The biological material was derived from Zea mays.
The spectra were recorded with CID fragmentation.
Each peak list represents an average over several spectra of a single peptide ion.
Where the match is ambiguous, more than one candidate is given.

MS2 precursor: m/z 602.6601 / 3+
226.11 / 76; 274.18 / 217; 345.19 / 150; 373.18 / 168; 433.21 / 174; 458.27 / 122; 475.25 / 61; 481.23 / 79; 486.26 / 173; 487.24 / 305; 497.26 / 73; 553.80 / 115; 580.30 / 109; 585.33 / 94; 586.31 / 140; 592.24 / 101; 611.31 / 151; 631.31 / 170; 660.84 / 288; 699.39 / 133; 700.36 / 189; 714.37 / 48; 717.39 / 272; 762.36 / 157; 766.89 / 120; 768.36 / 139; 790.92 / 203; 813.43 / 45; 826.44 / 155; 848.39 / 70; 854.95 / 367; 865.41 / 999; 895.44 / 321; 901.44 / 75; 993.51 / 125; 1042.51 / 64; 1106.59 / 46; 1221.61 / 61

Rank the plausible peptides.
1. PGAFLVDLKPHNQDVR - 99%

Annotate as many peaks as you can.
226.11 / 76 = b3; 274.18 / 217 = y2; 345.19 / 150 = a4; 373.18 / 168 = b4; 433.21 / 174 = y7++; 458.27 / 122 = a5; 475.25 / 61 = int(FLVD); 481.23 / 79 = n/a; 486.26 / 173 = b5; 487.24 / 305 = n/a; 497.26 / 73 = y8++; 553.80 / 115 = y9++; 580.30 / 109 = n/a; 585.33 / 94 = b6; 586.31 / 140 = n/a; 592.24 / 101 = int(PHNQD); 611.31 / 151 = y10++; 631.31 / 170 = y5; 660.84 / 288 = y11++; 699.39 / 133 = n/a; 700.36 / 189 = b7; 714.37 / 48 = n/a; 717.39 / 272 = y12++; 762.36 / 157 = n/a; 766.89 / 120 = b14++; 768.36 / 139 = y6; 790.92 / 203 = y13++; 813.43 / 45 = b8; 826.44 / 155 = y14++; 848.39 / 70 = y7-NH3; 854.95 / 367 = y15++; 865.41 / 999 = y7; 895.44 / 321 = n/a; 901.44 / 75 = n/a; 993.51 / 125 = y8; 1042.51 / 64 = n/a; 1106.59 / 46 = y9; 1221.61 / 61 = y10

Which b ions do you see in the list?
b3, b4, b5, b6, b7, b8 and b14.